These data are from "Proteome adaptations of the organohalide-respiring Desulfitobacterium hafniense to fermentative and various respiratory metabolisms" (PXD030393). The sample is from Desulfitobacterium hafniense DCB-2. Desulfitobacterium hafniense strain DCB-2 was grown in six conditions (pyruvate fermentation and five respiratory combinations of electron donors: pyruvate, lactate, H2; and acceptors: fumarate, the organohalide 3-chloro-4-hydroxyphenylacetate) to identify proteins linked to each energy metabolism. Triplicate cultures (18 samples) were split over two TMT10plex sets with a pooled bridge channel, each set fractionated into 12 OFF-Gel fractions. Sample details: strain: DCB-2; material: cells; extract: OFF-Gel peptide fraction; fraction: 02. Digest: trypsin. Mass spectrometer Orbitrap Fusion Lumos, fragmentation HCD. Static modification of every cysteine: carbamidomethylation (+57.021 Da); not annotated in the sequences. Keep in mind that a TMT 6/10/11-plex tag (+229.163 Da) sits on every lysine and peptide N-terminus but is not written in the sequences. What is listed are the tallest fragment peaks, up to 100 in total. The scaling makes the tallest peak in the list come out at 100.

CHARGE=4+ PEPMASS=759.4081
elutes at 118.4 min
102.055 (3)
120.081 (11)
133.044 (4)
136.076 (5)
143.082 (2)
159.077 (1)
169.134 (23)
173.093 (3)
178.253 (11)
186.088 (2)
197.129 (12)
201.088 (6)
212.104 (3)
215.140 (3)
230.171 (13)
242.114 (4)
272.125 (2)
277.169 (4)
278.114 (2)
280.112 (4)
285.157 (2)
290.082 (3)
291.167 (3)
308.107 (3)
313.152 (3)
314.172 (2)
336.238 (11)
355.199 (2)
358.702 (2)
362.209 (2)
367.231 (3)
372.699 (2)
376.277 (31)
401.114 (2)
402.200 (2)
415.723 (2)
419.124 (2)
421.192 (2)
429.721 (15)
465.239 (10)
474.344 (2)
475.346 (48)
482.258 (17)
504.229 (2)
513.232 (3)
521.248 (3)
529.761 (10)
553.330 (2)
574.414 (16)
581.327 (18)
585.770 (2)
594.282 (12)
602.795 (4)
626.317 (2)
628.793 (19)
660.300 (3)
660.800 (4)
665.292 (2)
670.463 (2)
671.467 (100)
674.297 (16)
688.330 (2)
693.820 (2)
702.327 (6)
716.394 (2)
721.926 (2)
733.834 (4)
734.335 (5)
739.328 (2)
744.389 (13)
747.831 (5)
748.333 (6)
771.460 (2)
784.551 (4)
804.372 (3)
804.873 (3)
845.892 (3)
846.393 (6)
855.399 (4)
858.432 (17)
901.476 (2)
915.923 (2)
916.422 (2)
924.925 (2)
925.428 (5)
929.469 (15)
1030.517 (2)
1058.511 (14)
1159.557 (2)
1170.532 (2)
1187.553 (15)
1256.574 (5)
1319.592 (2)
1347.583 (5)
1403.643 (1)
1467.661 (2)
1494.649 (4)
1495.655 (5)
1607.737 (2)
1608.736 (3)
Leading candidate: HDVYNAEECFLTGTAAELIPVVK
Match confidence: 99%
PTMs: only the fixed ones; Molecular formula: C131[13C]8H218N30[15N]2O41S; Share of listed intensity explained: 83%; Bonds covered: 16 of 22; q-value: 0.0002; From protein: Branched-chain-amino-acid aminotransferase (ilvE, B8FU94); Protein's organism: Desulfitobacterium hafniense; Measured neutral mass: 3033.603 Da; Order taken from the database: T12-L18
Annotated peaks: 102.055 imm(E); 120.081 imm(F); 133.044 imm(C(cam)); 136.076 imm(Y); 143.082 internal AA; 159.077 internal TG; 169.134 internal PV-CO; 173.093 internal TA; 186.088 internal NA; 197.129 internal PV; 201.088 internal AE; 215.140 internal LT; 230.171 cleaved tag; 272.125 internal AAE; 278.114 internal YN; 280.112 internal CF-CO; 290.082 internal EC; 291.167 b3++; 308.107 internal CF; 314.172 internal AEL; 336.238 y4++; 362.209 internal FLT; 367.231 b1; 372.699 b4++; 376.277 y1; 401.114 internal EEC-H2O; 419.124 internal EEC; 421.192 internal CFL; 429.721 b5++; 465.239 b6++; 475.346 y2; 482.258 b2; 521.248 b7-NH3++; 529.761 b7++; 553.330 a3; 574.414 y3; 581.327 b3; 585.770 b8-NH3++; 594.282 b8++; 665.292 b9-H2O++; 671.467 y4; 674.297 b9++; 716.394 a4; 744.389 b4; 747.831 b10++; 748.333 b10++ isotope; 784.551 y5; 804.372 b11++; 804.873 b11++ isotope; 845.892 b12-H2O++; 858.432 b5; 901.476 a6; 924.925 b14-H2O++; 925.428 b14-NH3++; 929.469 b6; 1030.517 a7; 1058.511 b7; 1159.557 a8; 1170.532 b8-NH3; 1187.553 b8; 1319.592 a9; 1347.583 b9; 1494.649 b10; 1495.655 b10 isotope; 1607.737 b11; 1608.736 b11 isotope